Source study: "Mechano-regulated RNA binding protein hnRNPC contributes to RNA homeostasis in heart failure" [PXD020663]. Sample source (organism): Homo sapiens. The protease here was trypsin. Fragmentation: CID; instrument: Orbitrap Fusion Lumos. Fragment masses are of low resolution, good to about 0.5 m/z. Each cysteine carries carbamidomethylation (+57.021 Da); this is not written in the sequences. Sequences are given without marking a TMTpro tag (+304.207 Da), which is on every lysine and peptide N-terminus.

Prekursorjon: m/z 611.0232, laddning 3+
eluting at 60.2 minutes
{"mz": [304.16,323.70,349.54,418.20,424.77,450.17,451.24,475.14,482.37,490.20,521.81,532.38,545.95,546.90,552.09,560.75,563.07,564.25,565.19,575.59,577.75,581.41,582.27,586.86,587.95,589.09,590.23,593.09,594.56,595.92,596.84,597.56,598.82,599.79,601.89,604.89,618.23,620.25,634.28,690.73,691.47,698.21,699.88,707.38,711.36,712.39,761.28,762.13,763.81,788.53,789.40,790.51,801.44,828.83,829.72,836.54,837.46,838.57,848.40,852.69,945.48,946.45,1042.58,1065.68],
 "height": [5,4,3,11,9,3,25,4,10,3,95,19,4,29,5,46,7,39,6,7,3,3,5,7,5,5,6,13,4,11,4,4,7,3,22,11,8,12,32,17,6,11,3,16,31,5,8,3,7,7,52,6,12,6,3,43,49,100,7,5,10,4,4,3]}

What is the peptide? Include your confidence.
LGGPCPPHFLK (confident, 99%)

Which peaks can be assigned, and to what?
y6(2+) = 521.81; b5 = 789.40; b8(2+) = 560.75; y2 = 564.25; b9(2+) = 634.28; y3 = 711.36; y1 = 451.24; y7(2+) = 601.89; b3 = 532.38; b10(2+) = 690.73; y10(2+) = 707.38; p-18(3+) = 604.89; b1 = 418.20; y5 = 945.48; y4(2+) = 424.77; y4 = 848.40; y2+i = 565.19; b5+i = 790.51; y3+i = 712.39; y6 = 1042.58; b2 = 475.14; y5+i = 946.45

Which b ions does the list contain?
b1, b2, b3, b5, b8, b9 and b10.

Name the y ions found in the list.
y1, y2, y3, y4, y5, y6, y7 and y10.